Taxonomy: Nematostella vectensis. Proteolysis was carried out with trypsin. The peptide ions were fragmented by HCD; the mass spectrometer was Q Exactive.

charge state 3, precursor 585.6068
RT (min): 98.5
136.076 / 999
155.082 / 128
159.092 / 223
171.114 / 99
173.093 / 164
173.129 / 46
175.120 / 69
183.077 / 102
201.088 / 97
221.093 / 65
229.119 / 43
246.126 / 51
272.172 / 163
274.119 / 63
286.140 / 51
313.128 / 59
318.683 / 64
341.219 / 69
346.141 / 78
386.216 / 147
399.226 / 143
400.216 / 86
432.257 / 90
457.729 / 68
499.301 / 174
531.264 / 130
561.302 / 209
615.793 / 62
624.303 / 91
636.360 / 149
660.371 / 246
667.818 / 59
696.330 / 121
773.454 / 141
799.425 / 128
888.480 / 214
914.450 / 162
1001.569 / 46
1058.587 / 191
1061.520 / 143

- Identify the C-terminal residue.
  Arginine, symbol R.

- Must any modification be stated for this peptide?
  No reportable modification.

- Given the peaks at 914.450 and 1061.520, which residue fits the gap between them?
  Peak-to-peak difference 147.070; matches phenylalanine (F), residue mass 147.068.

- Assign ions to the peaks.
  [(136.076, "imm Y"), (159.092, "imm W"), (173.093, "a2"), (175.120, "y1"), (183.077, "b2-H2O"), (201.088, "b2"), (221.093, "int. YG"), (246.126, "int. SW-CO"), (272.172, "y2"), (274.119, "int. SW"), (318.683, "y5(2+)"), (346.141, "b3-H2O"), (386.216, "y3"), (400.216, "y6(2+)"), (457.729, "y7(2+)"), (499.301, "y4"), (531.264, "y8(2+)"), (615.793, "y9-NH3(2+)"), (624.303, "y9(2+)"), (636.360, "y5"), (667.818, "y10(2+)"), (696.330, "y11(2+)"), (799.425, "y6"), (914.450, "y7"), (1061.520, "y8")]

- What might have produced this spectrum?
  EAYGSWFDYHLNPR - confident, 99%

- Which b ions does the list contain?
  b2.